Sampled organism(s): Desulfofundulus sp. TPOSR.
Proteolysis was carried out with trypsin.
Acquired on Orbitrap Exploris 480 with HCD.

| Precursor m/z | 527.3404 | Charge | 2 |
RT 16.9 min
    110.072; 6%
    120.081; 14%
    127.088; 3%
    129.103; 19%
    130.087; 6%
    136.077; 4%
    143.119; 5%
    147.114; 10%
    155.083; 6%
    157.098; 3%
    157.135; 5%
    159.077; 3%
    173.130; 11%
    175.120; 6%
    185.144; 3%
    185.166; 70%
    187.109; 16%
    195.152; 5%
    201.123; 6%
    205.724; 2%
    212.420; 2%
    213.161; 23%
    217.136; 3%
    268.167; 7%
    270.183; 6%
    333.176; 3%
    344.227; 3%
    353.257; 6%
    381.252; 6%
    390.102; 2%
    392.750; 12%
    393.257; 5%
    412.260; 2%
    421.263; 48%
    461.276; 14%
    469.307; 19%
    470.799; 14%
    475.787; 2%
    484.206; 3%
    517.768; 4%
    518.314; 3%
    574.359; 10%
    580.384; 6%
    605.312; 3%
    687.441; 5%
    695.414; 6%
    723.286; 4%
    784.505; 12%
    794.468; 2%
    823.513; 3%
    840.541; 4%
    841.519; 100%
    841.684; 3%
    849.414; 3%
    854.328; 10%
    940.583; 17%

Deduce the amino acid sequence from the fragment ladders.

The neutral mass calculated from the precursor m/z 527.3404 and charge 2+ is 1052.666 Da.

Reading from the C-terminal end, the y series starts at water plus a proton (19.018):
y1 147.114: +128.096 = K
y? 333.176: +186.062 = a gap, perhaps W, or A + D, or E + G
y? 461.276: +128.100 = K
y? 574.359: +113.083 = L/I
y? 687.441: +113.082 = L/I
y? 784.505: +97.064 = P
y? 841.519: +57.014 = G
y? 940.583: +99.064 = V
Gap from the last y ion to MH+: 113.09 = L/I

b fragments, read from the N-terminus, starting with one proton (1.007):
b2 213.161: +212.154 = a gap, perhaps L/I + V
b3 270.183: +57.022 = G

That gives LVGPLLK[186.062]K; these steps do not settle the rest. I and L are not distinguished.

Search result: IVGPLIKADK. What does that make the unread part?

- AD: calculated 186.064, observed 186.062
Whole peptide: calculated 1052.659 Da, measured 1052.666.

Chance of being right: 99%
Ions assigned:
147.114 → y1
333.176 → y3
461.276 → y4
574.359 → y5
687.441 → y6
344.227 → y6++
784.505 → y7
392.750 → y7++
841.519 → y8
421.263 → y8++
940.583 → y9
470.799 → y9++
213.161 → b2
270.183 → b3
129.103 → y1-H2O
130.087 → y1-NH3
823.513 → y8-H2O
412.260 → y8-H2O++
195.152 → b2-H2O
185.166 → a2
127.088 → internal GP-CO
155.083 → internal GP
157.098 → internal VG
268.167 → internal GPL
381.252 → internal GPLI